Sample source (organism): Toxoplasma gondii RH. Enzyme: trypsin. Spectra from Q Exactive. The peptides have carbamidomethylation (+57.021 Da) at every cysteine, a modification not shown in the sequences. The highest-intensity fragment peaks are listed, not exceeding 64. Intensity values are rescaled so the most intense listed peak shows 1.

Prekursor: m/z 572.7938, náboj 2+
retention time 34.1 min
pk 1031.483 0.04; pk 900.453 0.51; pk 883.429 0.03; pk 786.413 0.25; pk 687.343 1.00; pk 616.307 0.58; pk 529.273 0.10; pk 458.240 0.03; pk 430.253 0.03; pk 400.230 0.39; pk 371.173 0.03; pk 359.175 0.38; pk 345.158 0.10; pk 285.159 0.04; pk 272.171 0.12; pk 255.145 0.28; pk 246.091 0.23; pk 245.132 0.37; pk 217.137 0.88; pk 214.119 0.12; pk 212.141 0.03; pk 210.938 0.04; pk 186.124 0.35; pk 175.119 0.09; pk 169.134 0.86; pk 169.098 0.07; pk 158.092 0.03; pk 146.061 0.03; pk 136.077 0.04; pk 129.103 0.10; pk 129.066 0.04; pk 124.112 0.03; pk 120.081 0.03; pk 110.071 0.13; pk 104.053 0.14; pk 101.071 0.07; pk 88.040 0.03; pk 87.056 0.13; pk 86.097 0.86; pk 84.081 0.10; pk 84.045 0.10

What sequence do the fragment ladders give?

Precursor neutral mass is 1143.573 Da (m/z 572.7938, charge state 2+).

y-ion ladder, read starting at the C-terminus, from H2O plus a proton (19.018):
y1 175.119: +156.101 = R
y2 272.171: +97.052 = P
y? 400.230: +128.059 = a mass that would fit Q, or A + G
y? 687.343: +287.113 = a mass that would fit T + W
y? 786.413: +99.070 = V
y? 900.453: +114.040 = N
y? 1031.483: +131.030 = M
From the final y ion to the whole peptide (MH+): 113.10 = L/I

b ions: N-terminus first, starting mass one proton (1.007):
b2 245.132: +244.125 = a mass that would fit F + P, or L/I + M
b3 359.175: +114.043 = N
b4 458.240: +99.065 = V
b5 529.273: +71.033 = A
b6 616.307: +87.034 = S

b 616.307 plus y 400.230 differs from the neutral mass plus two protons by 129.05 = E

Combined: LMNVASE[128.059 Da]PR. These steps give only the mass of each gap. L stands for leucine or isoleucine, which have the same mass.

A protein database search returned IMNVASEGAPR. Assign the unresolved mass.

- GA: calculated 128.059, observed 128.059
Calculated mass 1143.571 Da; observed 1143.573 Da.

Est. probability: 99%
Peak labels: 175.12 [y1]; 272.17 [y2]; 400.23 [y4]; 687.34 [y7]; 786.41 [y8]; 900.45 [y9]; 1031.48 [y10]; 245.13 [b2]; 359.18 [b3]; 458.24 [b4]; 529.27 [b5]; 616.31 [b6]; 158.09 [y1-NH3]; 255.15 [y2-NH3]; 883.43 [y9-NH3]; 217.14 [a2]; 101.07 [GA-CO internal]; 129.07 [GA internal]; 169.10 [AP internal]; 186.12 [NV-CO internal]; 214.12 [NV internal]; 246.09 [MN internal]; 345.16 [MNV internal]; 84.05 [imm(E-H2O)]; 86.10 [imm(L/I)]; 87.06 [imm(N)]; 104.05 [imm(M)]